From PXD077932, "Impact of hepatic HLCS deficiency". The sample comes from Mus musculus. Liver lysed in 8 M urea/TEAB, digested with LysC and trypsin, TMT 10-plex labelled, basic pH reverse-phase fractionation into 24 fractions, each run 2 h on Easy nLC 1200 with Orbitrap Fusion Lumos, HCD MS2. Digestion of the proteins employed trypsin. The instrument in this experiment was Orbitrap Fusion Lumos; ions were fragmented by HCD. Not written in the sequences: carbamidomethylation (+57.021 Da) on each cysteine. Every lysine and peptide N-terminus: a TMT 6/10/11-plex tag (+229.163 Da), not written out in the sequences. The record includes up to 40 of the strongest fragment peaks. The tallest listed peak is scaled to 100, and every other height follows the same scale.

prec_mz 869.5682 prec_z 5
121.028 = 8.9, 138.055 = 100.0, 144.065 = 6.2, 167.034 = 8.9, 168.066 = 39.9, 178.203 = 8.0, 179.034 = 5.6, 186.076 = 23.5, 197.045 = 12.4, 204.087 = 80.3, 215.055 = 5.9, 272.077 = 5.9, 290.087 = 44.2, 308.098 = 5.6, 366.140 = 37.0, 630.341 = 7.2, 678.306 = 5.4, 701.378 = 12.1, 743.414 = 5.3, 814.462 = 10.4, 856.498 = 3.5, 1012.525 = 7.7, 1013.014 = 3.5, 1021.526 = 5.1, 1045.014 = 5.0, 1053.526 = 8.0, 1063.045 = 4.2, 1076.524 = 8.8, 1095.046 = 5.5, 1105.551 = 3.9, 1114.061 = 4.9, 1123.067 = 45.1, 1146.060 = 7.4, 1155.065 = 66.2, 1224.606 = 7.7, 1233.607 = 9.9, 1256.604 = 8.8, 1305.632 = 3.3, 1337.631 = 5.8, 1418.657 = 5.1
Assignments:
630.34,b5
701.38,b6
814.46,b7
1076.52,b9
1012.53,y10-H2O
138.06,ox HexNAc fragment
144.07,ox HexNAc fragment
168.07,ox HexNAc-2H2O
186.08,ox HexNAc-H2O
204.09,ox HexNAc
290.09,ox NeuGc-H2O
308.10,ox NeuGc
366.14,ox HexHexNAc
1053.53,Y0 2+
1155.07,Y1 2+
1256.60,Y2 2+
1337.63,Y3 2+
1418.66,Y4 2+
Best candidate: GTAGNALM[Oxidation]DGASQLVGEN[Glycan:HexNAc4Hex5NeuGc2]R as its M+1 isotope - 90%
Modified residues: oxidation on M8 and an N-glycan of composition HexNAc4Hex5NeuGc2 on N18
Formula: C166[13C]4H281N32[15N]O95S
Monoisotopic mass: 4341.7997 Da
Protein match: Fibrinogen beta chain (Fgb, Q8K0E8)
Residues: 367-385
Measured neutral mass: 4342.805 Da (M+1 peak)